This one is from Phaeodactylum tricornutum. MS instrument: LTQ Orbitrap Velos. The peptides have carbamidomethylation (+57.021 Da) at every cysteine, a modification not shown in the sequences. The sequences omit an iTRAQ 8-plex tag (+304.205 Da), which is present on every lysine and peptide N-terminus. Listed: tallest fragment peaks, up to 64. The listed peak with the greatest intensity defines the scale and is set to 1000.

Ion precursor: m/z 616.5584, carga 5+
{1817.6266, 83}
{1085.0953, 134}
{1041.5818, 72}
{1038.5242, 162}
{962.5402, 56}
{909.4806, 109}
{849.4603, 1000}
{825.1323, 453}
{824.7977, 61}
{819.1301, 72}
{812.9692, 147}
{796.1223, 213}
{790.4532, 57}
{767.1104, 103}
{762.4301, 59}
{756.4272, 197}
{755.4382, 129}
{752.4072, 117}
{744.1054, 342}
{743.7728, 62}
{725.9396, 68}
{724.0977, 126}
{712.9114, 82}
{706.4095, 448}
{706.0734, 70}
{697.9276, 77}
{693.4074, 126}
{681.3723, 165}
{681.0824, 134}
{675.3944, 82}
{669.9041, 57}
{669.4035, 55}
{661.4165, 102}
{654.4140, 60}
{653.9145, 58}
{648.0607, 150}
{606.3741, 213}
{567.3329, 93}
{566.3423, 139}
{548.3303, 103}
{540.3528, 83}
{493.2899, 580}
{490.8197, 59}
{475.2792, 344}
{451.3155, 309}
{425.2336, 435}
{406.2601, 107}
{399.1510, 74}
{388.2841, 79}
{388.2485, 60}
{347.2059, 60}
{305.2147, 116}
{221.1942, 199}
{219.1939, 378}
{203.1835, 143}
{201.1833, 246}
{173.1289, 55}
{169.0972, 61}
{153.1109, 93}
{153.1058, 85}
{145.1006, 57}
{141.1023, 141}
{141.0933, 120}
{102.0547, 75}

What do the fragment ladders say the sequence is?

The precursor ion at m/z 616.5584 carries charge 5+, so its neutral mass is 3077.756 Da.

y series from the C-terminal end, starting value H2O + H+ (19.018):
y1 451.3155: +432.2977 = K(+304.21)
y2 566.3423: +115.0268 = D
y3 681.3723: +115.0300 = D
y4 752.4072: +71.0349 = A
y5 849.4603: +97.0531 = P
y6 962.5402: +113.0799 = L/I
From the last y ion up to MH+: 2116.22 = an unassigned stretch

b ladder, starting at 1.007 for a proton, read from the N-terminus:
b1 406.2601: +405.2528 = T with the terminal +304.21
b2 493.2899: +87.0298 = S
b3 606.3741: +113.0842 = L/I
b4 693.4074: +87.0333 = S
b6 909.4806: +216.0732 = a gap that may be D + T, or E + S (this step gives no order)
b7 1038.5242: +129.0436 = E

Joining the ladders at b 1038.5242 and y 962.5402: 1078.71 = an unassigned stretch

Sequence with mass gaps: TSLS<gap 216.0732>E<gap 1078.71>LPADDK. Read L as L or I.

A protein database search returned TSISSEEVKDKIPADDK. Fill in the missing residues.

The gap of 216.0732 is SE, calculated 216.075.
The gap of 1078.71 is VK(+304.21)DK(+304.21), calculated 1078.696.
The peptide's calculated mass is 3077.753 Da.

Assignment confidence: near certain, 99%
Marked peaks:
mz,ion
451.3155,y1
566.3423,y2
681.3723,y3
752.4072,y4
849.4603,y5
425.2336,y5 2+
962.5402,y6
697.9276,y7 2+
755.4382,y8 2+
648.0607,y9 3+
681.0824,y10 3+
724.0977,y11 3+
767.1104,y12 3+
796.1223,y13 3+
825.1323,y14 3+
406.2601,b1
493.2899,b2
606.3741,b3
693.4074,b4
909.4806,b6
1038.5242,b7
706.4095,b11 3+
744.1054,b12 3+
548.3303,y2-H2O
475.2792,b2-H2O
675.3944,b4-H2O
762.4301,b5-H2O
141.1023,int PA-CO
169.0972,int PA
399.1510,int PADD
661.4165,int EVK
790.4532,int EEVK
102.0547,Imm-E
305.2147,intact tag